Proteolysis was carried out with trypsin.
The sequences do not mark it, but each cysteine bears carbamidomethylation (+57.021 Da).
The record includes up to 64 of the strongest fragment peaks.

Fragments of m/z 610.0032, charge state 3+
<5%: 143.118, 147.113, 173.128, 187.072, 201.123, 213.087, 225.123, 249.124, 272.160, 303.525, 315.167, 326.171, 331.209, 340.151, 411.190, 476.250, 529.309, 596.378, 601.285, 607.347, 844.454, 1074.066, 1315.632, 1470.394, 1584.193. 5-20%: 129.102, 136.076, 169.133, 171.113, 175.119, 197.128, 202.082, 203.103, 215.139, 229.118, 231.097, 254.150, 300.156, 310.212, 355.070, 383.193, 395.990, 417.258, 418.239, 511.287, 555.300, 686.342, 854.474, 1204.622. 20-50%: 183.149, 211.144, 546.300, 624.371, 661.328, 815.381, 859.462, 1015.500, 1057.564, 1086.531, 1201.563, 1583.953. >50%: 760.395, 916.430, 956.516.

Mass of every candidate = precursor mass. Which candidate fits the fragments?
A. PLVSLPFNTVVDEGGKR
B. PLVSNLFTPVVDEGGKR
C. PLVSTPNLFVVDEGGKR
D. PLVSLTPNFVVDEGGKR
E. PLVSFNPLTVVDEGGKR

The answer is B, PLVSNLFTPVVDEGGKR. Looking at matched b and y ions, we get 8 for A, 13 for B, 8 for C, 8 for D and 8 for E.

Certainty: 0.99
Annotation: int(PV-CO) 169.133, y(1) 175.119, a(2) 183.149, int(EG) 187.072, int(PV) 197.128, int(SN) 202.082, b(2) 211.144, int(FT) 249.124, b(3) 310.212, int(SNL) 315.167, y(4) 417.258, int(NLFT) 476.250, b(5) 511.287, y(5) 546.300, a(6) 596.378, b(6)-NH3 607.347, b(6) 624.371, y(6) 661.328, y(7) 760.395, b(8)-H2O 854.474, y(8) 859.462, y(9) 956.516, y(10) 1057.564, y(11) 1204.622